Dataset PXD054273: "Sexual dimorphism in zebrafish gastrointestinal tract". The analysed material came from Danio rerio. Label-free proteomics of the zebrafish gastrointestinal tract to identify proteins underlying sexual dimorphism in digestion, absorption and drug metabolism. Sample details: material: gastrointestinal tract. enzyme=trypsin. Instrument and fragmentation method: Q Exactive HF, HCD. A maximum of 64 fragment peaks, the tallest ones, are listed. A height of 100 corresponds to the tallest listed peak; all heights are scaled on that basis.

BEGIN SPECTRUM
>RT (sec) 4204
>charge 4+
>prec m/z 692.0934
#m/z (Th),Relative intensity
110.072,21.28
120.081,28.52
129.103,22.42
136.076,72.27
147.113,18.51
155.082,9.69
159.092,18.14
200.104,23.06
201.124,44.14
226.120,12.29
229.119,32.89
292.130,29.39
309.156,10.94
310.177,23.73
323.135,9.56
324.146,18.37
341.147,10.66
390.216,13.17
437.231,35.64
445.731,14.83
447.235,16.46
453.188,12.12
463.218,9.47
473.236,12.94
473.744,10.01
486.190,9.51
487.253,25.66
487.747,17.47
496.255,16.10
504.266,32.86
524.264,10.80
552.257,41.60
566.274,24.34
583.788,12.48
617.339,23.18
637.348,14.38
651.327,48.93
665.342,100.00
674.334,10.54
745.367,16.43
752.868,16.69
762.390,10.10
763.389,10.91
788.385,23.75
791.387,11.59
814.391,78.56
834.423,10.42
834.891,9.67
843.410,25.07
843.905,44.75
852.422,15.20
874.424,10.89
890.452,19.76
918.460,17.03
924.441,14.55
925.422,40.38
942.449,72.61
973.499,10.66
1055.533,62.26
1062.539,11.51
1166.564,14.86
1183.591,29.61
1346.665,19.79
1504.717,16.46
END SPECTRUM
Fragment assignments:
147.113 y(1)
310.177 y(2)
447.235 y(3)
651.327 y(5)
814.391 y(6)
942.449 y(7)
1055.533 y(8)
1183.591 y(9)
1346.665 y(10)
1504.717 y(12)
752.868 y(12)^2
788.385 y(13)^2
852.422 y(14)^2
229.119 b(2)
552.257 b(4)
665.342 b(5)
762.390 b(6)
890.452 b(7)
445.731 b(7)^2
496.255 b(8)^2
1062.539 b(9)
129.103 y(1)-H2O
925.422 y(7)-NH3
463.218 y(7)-NH3^2
1166.564 y(9)-NH3
583.788 y(9)-NH3^2
843.410 y(14)-H2O^2
843.905 y(14)-NH3^2
973.499 b(8)-H2O
487.253 b(8)-H2O^2
201.124 a(2)
524.264 a(4)
637.348 a(5)
200.104 internal-AQ
226.120 internal-PQ
292.130 internal-YQ
324.146 internal-WH
437.231 internal-WHI
453.188 internal-EWH
566.274 internal-EWHI
110.072 H immonium
120.081 F immonium
136.076 Y immonium
159.092 W immonium
Peptide call: VEWHIPQTAQAGTYQIQYFGHYK, very strong
Modified residues: none | Theoretical neutral mass: 2764.3398 Da | Mass error: +1.7 ppm | Share of listed intensity explained: 82% | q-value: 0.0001 | Protein's organism: Danio rerio | Order not shown by the fragments: V1-E2, W3-H4, G12-T13, F19-G20